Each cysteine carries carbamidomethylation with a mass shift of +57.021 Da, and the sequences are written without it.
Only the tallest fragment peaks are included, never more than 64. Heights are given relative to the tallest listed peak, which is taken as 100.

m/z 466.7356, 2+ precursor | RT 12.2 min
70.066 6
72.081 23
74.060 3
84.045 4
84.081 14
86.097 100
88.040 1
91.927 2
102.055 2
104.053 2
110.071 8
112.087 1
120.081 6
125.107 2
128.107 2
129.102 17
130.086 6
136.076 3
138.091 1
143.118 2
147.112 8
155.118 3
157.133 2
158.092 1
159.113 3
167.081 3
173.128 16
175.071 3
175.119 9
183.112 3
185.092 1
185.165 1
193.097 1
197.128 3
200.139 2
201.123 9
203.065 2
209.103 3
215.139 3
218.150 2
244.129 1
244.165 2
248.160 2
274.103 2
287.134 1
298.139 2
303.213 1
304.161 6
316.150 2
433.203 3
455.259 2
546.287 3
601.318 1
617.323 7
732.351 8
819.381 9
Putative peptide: LSDALEER
Match confidence: confident
Share of listed intensity explained: 59% | Bond coverage: 7 of 7 | From protein: Phosphoglucosamine mutase (glmM, A3DEL6) | Residues: 120-127 | Residues the ladder does not order: none
Assigned peaks: 84.05 = Imm-E-H2O, 86.10 = Imm-L/I, 88.04 = Imm-D, 102.06 = Imm-E, 112.09 = Imm-R-NH3, 158.09 = y1-NH3, 173.13 = a2, 175.07 = int. SD-CO, 175.12 = y1, 183.11 = b2-H2O, 201.12 = b2, 203.07 = int. SD, 274.10 = int. SDA, 287.13 = y2-NH3, 298.14 = b3-H2O, 304.16 = y2, 316.15 = b3, 433.20 = y3, 546.29 = y4, 617.32 = y5, 732.35 = y6, 819.38 = y7

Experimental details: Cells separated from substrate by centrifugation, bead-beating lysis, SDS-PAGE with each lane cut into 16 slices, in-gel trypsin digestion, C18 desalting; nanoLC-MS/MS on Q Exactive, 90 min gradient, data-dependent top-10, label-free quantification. Conditions of this sample: organism: SEM1b microbial consortium (Ruminiclostridium thermocellum, Coprothermobacter proteolyticus, Methanothermobacter thermautotrophicus and others); material: cells from culture; medium: spruce cellulose medium; time: 18 h. The proteins had been digested by trypsin. The instrument was Q Exactive, and the fragmentation method was HCD.